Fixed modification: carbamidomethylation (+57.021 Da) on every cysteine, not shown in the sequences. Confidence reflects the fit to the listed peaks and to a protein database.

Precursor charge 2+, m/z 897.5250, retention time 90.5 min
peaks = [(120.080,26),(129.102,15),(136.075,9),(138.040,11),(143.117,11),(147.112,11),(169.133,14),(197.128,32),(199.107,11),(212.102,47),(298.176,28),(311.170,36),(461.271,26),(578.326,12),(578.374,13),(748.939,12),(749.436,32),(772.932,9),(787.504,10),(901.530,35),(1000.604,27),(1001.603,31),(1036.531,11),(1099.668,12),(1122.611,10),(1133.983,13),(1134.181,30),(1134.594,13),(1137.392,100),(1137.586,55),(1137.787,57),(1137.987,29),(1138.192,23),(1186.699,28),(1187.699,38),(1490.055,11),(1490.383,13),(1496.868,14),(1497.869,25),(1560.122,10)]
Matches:
* VPTPNVSVVDLVINTVK (prob. 99%)
Molecular formula: C81H140N20O25; Calculated mass: 1793.0299 Da; Precursor error: +3.1 ppm; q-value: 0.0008; Neutral mass: 1793.035 Da; Order taken from the database: V1-P2, P4-V6, D10-I13, N14-V16
Peak assignments:
1187.699 → y(11)+i
311.170 → int PNV
901.530 → y(8)
197.128 → b(2)
1001.603 → y(9)+i
1186.699 → y(11)
298.176 → b(3)
1000.604 → y(9)
461.271 → y(4)
129.102 → y(1)-H2O
169.133 → a(2)
1496.868 → y(14)
1099.668 → y(10)
748.939 → y(14)^2
147.112 → y(1)

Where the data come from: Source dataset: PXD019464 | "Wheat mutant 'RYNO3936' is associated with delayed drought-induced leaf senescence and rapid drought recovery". Biological source: Triticum aestivum. Wheat mutant RYNO3936 and its wild-type parent Tugela DN were subjected to water deficit stress and re-watering. Leaf proteomes were compared over time (day 0, 7, 14, 21) by iTRAQ LC-MS. Sample conditions: material: leaf. Peptides were generated by digestion with trypsin. Acquisition was done on Orbitrap Fusion.